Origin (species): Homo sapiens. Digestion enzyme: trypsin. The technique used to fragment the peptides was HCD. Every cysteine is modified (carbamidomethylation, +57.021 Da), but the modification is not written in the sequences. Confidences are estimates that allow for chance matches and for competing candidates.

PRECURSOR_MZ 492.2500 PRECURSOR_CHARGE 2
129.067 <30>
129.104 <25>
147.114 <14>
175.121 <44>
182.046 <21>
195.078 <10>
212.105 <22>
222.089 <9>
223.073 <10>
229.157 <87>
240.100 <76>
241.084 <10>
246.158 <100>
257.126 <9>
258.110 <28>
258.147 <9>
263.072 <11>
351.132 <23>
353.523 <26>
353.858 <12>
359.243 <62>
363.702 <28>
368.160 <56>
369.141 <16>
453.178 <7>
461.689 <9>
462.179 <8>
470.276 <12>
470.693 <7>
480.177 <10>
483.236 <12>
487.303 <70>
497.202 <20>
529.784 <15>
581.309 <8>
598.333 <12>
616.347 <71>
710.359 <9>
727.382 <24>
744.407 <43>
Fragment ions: 175.121 = y1 +R, 246.158 = y2 +A, 359.243 = y3 +I, 487.303 = y4 +Q, 616.347 = y5 +E, 744.407 = y6 +Q, 240.100 = b2 +[Gln->pyro-Glu]-QQ, 368.160 = b3 +Q, 497.202 = b4 +E, 470.276 = y4-NH3, 598.333 = y5-H2O, 727.382 = y6-NH3, 363.702 = y6-H2O++, 222.089 = b2-H2O, 223.073 = b2-NH3, 351.132 = b3-NH3, 480.177 = b4-NH3, 212.105 = a2, 257.126 = internal-QQ, 258.110 = internal-QE
Call: [Gln->pyro-Glu]-QQQEQIAR
How sure: probable
Modified residues: cyclisation to pyroglutamate on the N-terminus
Elemental formula: C40H66N14O15
Mass error: +2.3 ppm
Order not fixed by the main ion series: Q1-Q2